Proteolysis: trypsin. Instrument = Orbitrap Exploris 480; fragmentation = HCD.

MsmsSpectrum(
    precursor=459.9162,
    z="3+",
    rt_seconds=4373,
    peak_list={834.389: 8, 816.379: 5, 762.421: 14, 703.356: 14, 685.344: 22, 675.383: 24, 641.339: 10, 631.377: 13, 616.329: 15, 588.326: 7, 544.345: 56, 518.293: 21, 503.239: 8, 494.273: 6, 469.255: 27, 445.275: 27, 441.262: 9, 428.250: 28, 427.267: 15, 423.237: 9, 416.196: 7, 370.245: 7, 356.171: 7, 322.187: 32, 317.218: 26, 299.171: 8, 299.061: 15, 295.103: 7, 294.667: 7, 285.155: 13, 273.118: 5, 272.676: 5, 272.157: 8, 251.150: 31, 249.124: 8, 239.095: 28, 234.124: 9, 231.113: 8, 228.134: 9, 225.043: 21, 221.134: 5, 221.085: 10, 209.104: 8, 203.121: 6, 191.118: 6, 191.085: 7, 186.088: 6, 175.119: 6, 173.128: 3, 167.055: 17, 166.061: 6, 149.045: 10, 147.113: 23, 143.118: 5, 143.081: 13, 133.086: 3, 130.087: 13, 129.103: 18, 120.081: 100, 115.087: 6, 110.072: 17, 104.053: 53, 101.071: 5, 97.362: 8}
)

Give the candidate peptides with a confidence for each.
IHAFFSMVQGIK (99%)

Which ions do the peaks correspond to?
| m/z | ion |
|---|---|
| 147.113 | y1 |
| 317.218 | y3 |
| 445.275 | y4 |
| 544.345 | y5 |
| 272.676 | y5++ |
| 675.383 | y6 |
| 762.421 | y7 |
| 251.150 | b2 |
| 322.187 | b3 |
| 469.255 | b4 |
| 616.329 | b5 |
| 703.356 | b6 |
| 834.389 | b7 |
| 129.103 | y1-H2O |
| 130.087 | y1-NH3 |
| 427.267 | y4-H2O |
| 428.250 | y4-NH3 |
| 685.344 | b6-H2O |
| 816.379 | b7-H2O |
| 441.262 | a4 |
| 588.326 | a5 |
| 186.088 | int. QG |
| 209.104 | int. HA |
| 228.134 | int. VQ |
| 285.155 | int. VQG |
| 299.171 | int. QGI |
| 356.171 | int. HAF |
| 416.196 | int. MVQG |
| 503.239 | int. HAFF |
| 101.071 | imm(Q) |
| 104.053 | imm(M) |
| 110.072 | imm(H) |
| 120.081 | imm(F) |

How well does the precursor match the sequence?
The calculated m/z is 459.9164, so the error is -0.5 ppm.

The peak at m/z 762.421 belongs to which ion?
You are looking at y7 at m/z 762.421, which corresponds to the last 7 residues (SMVQGIK), charge 1+.

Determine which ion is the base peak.
The signal at m/z 120.081 corresponds to imm(F), namely the immonium ion of phenylalanine.

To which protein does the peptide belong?
Cobyrinic acid a,c-diamide synthase (Pden_0073, A1AY46), residues 173 to 184.